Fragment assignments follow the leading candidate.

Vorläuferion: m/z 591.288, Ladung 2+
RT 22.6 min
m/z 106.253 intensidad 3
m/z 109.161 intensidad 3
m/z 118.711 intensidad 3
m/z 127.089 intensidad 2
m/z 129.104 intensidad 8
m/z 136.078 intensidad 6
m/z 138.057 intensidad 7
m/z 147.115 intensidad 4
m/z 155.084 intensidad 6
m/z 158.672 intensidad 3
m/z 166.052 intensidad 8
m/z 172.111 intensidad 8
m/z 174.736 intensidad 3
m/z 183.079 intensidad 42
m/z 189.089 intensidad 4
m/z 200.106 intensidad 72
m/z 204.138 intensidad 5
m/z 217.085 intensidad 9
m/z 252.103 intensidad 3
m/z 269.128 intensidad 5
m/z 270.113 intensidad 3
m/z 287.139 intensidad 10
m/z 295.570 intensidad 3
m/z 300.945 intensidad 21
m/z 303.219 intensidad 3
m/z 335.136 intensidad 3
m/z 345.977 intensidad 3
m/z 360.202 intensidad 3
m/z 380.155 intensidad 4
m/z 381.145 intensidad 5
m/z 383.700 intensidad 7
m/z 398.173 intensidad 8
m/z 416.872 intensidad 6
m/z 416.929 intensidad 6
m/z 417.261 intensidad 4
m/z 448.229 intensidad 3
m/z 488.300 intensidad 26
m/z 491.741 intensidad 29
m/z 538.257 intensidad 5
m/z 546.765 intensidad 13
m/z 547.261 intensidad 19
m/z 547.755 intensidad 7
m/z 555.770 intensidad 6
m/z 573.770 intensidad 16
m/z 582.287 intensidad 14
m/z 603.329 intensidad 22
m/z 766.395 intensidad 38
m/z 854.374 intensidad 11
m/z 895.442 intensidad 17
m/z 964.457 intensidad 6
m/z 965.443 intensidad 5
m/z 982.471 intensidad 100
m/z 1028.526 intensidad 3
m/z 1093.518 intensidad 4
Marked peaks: y1-H2O at 129.104, immonium Y at 136.078, y1 at 147.115, a2 at 172.111, b2-NH3 at 183.079, int SE-CO at 189.089, b2 at 200.106, int SE at 217.085, b3-H2O at 269.128, b3-NH3 at 270.113, b3 at 287.139, y2 at 303.219, y6^2 at 383.700, b4-H2O at 398.173, y3 at 417.261, y4 at 488.300, y8^2 at 491.741, y9-H2O^2 at 546.765, y9-NH3^2 at 547.261, y9^2 at 555.770, parent-H2O^2 at 582.287, y5 at 603.329, y6 at 766.395, y7 at 895.442, y8-H2O at 964.457, y8-NH3 at 965.443, y8 at 982.471
Peptide call: AQSEYDANRK - near certain, 99%
Calculated mass: 1180.5473 Da
Bonds covered: 9 of 9
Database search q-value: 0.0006
Termini: one end was not made by the enzyme

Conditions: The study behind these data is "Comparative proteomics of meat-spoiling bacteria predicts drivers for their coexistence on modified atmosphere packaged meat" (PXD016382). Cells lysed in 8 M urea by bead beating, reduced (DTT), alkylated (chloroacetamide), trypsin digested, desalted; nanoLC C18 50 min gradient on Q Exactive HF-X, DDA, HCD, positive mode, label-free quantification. Proteins were digested with trypsin. MS2 spectra: HCD, acquired on Q Exactive HF-X.